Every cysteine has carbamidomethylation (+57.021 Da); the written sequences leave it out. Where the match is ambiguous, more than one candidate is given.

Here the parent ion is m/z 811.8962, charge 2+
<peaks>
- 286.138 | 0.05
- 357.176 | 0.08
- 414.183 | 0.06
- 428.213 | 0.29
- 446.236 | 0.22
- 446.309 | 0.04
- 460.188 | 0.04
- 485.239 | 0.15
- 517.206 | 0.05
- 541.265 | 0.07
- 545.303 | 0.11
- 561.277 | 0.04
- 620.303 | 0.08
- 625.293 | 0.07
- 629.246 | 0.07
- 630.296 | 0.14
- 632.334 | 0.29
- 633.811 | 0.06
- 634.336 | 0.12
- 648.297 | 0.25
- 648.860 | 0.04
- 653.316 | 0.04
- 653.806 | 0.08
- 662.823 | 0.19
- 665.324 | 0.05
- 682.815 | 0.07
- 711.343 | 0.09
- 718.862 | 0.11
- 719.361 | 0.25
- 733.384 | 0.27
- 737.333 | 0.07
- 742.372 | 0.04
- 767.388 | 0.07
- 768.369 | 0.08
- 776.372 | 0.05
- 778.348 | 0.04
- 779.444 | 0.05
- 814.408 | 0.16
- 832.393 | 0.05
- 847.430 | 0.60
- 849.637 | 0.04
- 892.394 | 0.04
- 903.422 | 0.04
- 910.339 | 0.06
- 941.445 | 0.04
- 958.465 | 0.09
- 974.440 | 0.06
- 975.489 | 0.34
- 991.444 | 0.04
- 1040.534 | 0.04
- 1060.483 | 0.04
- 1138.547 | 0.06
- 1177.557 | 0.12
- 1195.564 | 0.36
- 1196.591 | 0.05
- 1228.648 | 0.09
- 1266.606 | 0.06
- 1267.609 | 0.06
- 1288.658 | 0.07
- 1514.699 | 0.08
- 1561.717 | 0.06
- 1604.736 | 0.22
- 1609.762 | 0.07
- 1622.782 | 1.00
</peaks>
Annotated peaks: {"int DLG": 286.14, "b4": 357.18, "b5": 428.21, "y4": 446.24, "b6": 485.24, "y5": 545.30, "a7": 620.30, "y12-17(2+)": 625.29, "b7-18": 630.30, "y6": 632.33, "y12(2+)": 633.81, "b7": 648.30, "y13-18(2+)": 653.32, "y13-17(2+)": 653.81, "y14(2+)": 718.86, "y7": 733.38, "b8": 776.37, "y8": 847.43, "y9-17": 958.47, "b10-17": 974.44, "y9": 975.49, "b10": 991.44, "b11-18": 1060.48, "y10": 1138.55, "b12": 1177.56, "y11": 1195.56, "y12": 1266.61, "y12 iso1": 1267.61, "p": 1622.78}
Proposed sequence: ADLGAGYQNTSVNNAK (99%)
Mods: none
Molecular formula: C67H107N21O26
Precursor error: +5.1 ppm
Explained intensity: 66%
Bonds covered: 10 of 15
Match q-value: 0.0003
Protein match: Outer membrane protein beta-barrel domain-containing protein (Fjoh_0417, A5FMW9)
Species: Flavobacterium johnsoniae
Measured neutral mass: 1621.778 Da
Specificity: one end was not made by the enzyme
Residues the ladder does not order: A1-D2, L3-G4, N13-K16

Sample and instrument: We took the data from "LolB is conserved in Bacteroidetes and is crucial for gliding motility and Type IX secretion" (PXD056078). Taxonomy: Flavobacterium johnsoniae. Digestion was done with trypsin. The spectra were recorded on timsTOF Pro.